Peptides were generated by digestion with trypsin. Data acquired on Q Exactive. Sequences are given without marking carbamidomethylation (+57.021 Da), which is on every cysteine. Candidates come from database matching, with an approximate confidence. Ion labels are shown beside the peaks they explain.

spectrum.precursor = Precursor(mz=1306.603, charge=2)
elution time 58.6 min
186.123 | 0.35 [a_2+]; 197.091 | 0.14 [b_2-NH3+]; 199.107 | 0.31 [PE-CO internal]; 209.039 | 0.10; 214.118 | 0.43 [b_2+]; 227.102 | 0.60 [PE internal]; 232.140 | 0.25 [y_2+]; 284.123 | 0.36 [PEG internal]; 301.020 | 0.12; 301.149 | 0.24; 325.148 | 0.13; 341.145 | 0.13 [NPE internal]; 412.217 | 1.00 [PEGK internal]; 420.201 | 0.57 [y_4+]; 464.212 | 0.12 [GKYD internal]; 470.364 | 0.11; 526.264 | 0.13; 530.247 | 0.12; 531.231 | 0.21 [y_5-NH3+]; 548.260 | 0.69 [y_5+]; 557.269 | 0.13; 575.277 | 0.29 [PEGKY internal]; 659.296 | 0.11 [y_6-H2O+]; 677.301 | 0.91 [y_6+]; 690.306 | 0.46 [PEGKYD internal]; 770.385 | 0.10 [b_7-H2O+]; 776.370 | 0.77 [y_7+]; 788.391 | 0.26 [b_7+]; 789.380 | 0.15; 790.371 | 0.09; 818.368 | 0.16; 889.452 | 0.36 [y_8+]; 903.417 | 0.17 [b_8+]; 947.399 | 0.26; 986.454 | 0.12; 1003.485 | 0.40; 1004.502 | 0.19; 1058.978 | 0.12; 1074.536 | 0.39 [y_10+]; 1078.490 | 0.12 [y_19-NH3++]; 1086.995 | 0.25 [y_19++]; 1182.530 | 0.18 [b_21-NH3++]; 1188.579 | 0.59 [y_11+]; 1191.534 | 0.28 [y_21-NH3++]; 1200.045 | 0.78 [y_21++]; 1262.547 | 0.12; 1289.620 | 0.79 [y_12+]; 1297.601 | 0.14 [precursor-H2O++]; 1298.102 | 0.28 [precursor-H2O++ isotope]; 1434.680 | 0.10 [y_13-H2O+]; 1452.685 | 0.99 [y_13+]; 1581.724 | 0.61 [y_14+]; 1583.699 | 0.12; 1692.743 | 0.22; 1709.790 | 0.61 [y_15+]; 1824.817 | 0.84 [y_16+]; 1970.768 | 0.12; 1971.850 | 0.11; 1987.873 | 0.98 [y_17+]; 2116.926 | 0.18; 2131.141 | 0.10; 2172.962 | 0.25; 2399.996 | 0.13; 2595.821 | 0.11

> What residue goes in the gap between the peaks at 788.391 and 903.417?
Taking the difference yields 115.026, in agreement with aspartate (D), residue mass 115.027.

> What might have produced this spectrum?
VNPEGKYDQEYTNANIVEQGMGR
Estimated confidence: confident, 99%

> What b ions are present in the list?
b2, b7 and b8.